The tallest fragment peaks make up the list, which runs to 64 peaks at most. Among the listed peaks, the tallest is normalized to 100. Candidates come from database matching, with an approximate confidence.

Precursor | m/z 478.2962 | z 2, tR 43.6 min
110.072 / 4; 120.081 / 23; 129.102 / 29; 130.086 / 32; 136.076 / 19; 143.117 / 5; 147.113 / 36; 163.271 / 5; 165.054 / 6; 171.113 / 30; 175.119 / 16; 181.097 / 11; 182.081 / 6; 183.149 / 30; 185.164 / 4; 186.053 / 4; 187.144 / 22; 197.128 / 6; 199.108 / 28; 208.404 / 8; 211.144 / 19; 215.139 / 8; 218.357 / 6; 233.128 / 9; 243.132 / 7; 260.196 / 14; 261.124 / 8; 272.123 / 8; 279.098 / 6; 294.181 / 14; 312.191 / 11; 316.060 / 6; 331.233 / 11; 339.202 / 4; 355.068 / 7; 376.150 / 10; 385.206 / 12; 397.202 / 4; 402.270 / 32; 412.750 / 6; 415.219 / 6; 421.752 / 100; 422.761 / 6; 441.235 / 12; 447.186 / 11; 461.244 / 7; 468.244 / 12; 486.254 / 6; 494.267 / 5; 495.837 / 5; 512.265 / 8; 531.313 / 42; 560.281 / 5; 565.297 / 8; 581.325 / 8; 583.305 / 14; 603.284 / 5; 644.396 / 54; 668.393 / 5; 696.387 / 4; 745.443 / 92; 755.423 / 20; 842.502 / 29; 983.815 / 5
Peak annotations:
147.113: y1 +K
260.196: y2 +L
331.233: y3 +A
402.270: y4 +A
531.313: y5 +E
644.396: y6 +I
745.443: y7 +T
842.502: y8 +P
421.752: y8++
211.144: b2 +LP
312.191: b3 +T
696.387: b7
129.102: y1-H2O
130.086: y1-NH3
412.750: y8-H2O++
294.181: b3-H2O
183.149: a2
668.393: a7
171.113: internal PT-CO
181.097: internal PT-H2O
187.144: internal TI-CO
197.128: internal TI-H2O
199.108: internal PT
215.139: internal TI
243.132: internal IE
272.123: internal EAA
385.206: internal IEAA
415.219: internal TIEA
441.235: internal PTIE
583.305: internal PTIEAA
Putative IDs: {"LPTIEAALK": 0.99}
Molecular formula: C44H78N10O13
Calculated monoisotopic mass: 954.5750 Da
Intensity explained: 73%
Precursor neutral mass: 954.578 Da
Peptide ends: one end was not made by the enzyme

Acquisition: The peptides come from proteins digested with trypsin. MS2 spectra: HCD, acquired on Q Exactive.